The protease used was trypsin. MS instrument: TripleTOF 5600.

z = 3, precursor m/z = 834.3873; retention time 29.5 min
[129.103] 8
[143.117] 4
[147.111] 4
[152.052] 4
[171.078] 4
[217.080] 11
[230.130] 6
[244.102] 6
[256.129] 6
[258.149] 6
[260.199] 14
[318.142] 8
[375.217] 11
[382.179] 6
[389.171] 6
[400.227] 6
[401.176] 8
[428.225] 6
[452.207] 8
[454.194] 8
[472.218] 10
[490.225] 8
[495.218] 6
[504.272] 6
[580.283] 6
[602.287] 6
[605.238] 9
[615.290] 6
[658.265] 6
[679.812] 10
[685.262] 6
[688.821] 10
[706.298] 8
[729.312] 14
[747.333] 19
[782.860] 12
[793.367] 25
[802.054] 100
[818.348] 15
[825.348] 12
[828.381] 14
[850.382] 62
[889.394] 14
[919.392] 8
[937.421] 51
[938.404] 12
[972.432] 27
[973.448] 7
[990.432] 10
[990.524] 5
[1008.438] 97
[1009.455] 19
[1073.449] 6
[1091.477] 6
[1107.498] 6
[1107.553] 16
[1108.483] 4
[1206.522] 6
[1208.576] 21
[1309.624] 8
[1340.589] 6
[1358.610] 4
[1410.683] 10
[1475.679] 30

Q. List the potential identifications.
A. SETTADAAAATTTTTVASGSSDEDLK, 99%

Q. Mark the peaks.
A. [(129.103, "y1-H2O+"), (147.111, "y1+"), (217.080, "b2+"), (260.199, "y2+"), (375.217, "y3+"), (504.272, "y4+"), (605.238, "b6+"), (658.265, "b7-H2O+"), (729.312, "b8-H2O+"), (793.367, "y7+"), (818.348, "b9+"), (828.381, "precursor-H2O+++"), (850.382, "y8+"), (889.394, "b10+"), (919.392, "y9-H2O+"), (937.421, "y9+"), (972.432, "b11-H2O+"), (990.432, "b11+"), (1008.438, "y10+"), (1091.477, "b12+"), (1107.498, "y11+"), (1208.576, "y12+"), (1309.624, "y13+"), (1410.683, "y14+"), (1475.679, "b16-H2O+")]

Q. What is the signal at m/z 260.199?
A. m/z 260.199 is labelled y2+, which refers to the last 2 residues (LK), charge 1+.

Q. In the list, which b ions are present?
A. b2, b6, b9, b10, b11 and b12.

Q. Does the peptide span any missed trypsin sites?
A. It has none.

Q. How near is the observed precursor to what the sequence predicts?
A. Theory gives m/z 834.3840; the error is then +4.0 ppm.